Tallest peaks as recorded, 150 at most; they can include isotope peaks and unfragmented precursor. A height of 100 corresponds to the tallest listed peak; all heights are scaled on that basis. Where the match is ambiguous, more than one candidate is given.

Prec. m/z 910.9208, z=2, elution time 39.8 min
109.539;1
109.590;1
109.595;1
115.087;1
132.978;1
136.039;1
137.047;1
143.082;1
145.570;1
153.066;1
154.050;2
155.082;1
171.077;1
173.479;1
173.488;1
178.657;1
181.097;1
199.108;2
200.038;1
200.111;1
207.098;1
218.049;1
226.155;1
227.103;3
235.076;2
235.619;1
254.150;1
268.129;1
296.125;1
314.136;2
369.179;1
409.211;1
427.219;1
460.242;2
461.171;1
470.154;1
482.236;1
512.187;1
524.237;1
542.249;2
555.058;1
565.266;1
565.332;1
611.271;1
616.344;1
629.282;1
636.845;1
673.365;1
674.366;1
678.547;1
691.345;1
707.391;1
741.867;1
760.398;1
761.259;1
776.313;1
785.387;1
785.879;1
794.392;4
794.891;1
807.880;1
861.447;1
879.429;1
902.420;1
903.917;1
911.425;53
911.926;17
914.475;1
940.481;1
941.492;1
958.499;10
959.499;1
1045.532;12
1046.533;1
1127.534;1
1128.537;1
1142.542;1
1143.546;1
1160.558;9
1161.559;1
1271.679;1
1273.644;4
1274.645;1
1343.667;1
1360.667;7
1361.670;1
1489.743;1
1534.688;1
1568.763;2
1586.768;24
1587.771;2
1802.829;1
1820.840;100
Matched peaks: 207.098 y2 | 460.242 y5 | 616.344 y6 | 673.365 y7 | 760.398 y8 | 861.447 y9 | 958.499 y10 | 1045.532 y11 | 1160.558 y12 | 1273.644 y13 | 1360.667 y14 | 1586.768 y16 | 235.076 b2 | 461.171 b4 | 776.313 b7 | 807.880 b16 2+ | 940.481 y10-H2O | 1142.542 y12-H2O | 1568.763 y16-H2O | 171.077 b2-CH4SO | 268.129 b3-CH4SO | 1820.840 precursor | 254.150 PGV internal | 296.125 PES-H2O internal | 314.136 PES internal | 427.219 PESL internal | 542.249 PESLD internal | 629.282 PESLDS internal | 674.366 y7 M+1 | 941.492 y10-H2O M+1 | 959.499 y10 M+1 | 1046.533 y11 M+1 | 1143.546 y12-H2O M+1 | 1161.559 y12 M+1 | 1274.645 y13 M+1 | 1361.670 y14 M+1 | 1587.771 y16 M+1
Proposed peptide: SM[Oxidation]PESLDSPTSGRPGVTS
Confidence: strong, 90%
Chemical formula: C73H121N21O31S; Monoisotopic mass: 1819.8258 Da; Bond coverage: 12 of 17; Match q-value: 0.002; Source protein: PDZ and LIM domain protein 5 (PDLIM5, Q96HC4); Position in protein: 325-342

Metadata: Species of origin: Homo sapiens. Sample conditions: run type: fraction series; strain: SK-N-MC expressing HLA-A*02:01; material: cells; health: Ewing sarcoma; treatment: untreated; extract: HLA class I peptides (bb7.2 immunoprecipitation); fraction: 4. The peptides were not produced by a protease digestion step. The mass spectrometer was Orbitrap Fusion.